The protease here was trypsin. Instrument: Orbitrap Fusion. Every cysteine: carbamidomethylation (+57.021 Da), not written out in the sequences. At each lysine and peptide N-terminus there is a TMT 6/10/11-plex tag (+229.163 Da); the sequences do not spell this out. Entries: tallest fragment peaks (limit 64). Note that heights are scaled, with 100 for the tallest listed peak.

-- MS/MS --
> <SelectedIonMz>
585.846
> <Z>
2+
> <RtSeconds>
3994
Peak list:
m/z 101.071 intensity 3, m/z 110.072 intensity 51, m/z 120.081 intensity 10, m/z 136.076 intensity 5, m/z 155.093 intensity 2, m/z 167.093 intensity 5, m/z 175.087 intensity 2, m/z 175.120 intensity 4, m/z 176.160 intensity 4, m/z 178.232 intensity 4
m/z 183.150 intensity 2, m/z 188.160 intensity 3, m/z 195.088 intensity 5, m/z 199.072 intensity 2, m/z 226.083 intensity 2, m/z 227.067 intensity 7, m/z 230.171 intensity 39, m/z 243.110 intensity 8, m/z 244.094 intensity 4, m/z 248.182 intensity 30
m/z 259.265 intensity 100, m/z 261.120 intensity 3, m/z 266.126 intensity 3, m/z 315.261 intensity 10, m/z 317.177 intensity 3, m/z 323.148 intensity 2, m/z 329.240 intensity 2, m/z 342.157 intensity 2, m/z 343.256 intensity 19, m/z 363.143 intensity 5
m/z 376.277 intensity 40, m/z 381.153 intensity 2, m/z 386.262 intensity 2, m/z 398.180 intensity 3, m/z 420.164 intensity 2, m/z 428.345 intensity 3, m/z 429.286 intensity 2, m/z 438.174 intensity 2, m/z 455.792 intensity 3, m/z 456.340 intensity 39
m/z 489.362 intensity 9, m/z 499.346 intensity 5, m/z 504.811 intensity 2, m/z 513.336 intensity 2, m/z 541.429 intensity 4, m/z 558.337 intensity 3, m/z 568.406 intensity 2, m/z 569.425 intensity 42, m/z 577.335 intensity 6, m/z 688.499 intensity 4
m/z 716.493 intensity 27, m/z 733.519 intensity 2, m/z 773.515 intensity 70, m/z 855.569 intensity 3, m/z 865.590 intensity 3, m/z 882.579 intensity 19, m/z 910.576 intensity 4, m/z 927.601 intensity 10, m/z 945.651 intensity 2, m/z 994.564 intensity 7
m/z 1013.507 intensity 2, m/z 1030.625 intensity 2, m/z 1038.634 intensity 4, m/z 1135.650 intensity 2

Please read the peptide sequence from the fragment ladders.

Precursor (2+) at m/z 585.846: neutral mass 1169.677 Da.

b series from the N-terminal end, starting value H+ (1.007):
b1 343.256: +342.249 = L/I with the terminal +229.16
b2 456.340: +113.084 = L/I
b3 569.425: +113.085 = L/I
b4 716.493: +147.068 = F
b5 773.515: +57.022 = G
b6 910.576: +137.061 = H
b7 1038.634: +128.058 = Q
From the last b ion up to MH+ less water: 114.04 = N

The spectrum matches ILIFGHQN, whose calculated mass is 1169.676 Da. Caveat: nothing in these steps tells L from I.

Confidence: 99%
Assignments: immonium Q = 101.07 | immonium H = 110.07 | immonium F = 120.08 | internal GH-CO = 167.09 | internal GH = 195.09 | tag ion = 230.17 | y2-H2O+ = 243.11 | y2-NH3+ = 244.09 | y2+ = 261.12 | internal HQ = 266.13 | a1+ = 315.26 | internal GHQ = 323.15 | internal FGH = 342.16 | b1+ = 343.26 | y3-NH3+ = 381.15 | y3+ = 398.18 | a2+ = 428.35 | y4-NH3+ = 438.17 | b6++ = 455.79 | b2+ = 456.34 | a3+ = 541.43 | b3+ = 569.43 | prec-NH3++ = 577.34 | a4+ = 688.50 | b4+ = 716.49 | b5+ = 773.52 | a6+ = 882.58 | b6+ = 910.58 | b7+ = 1038.63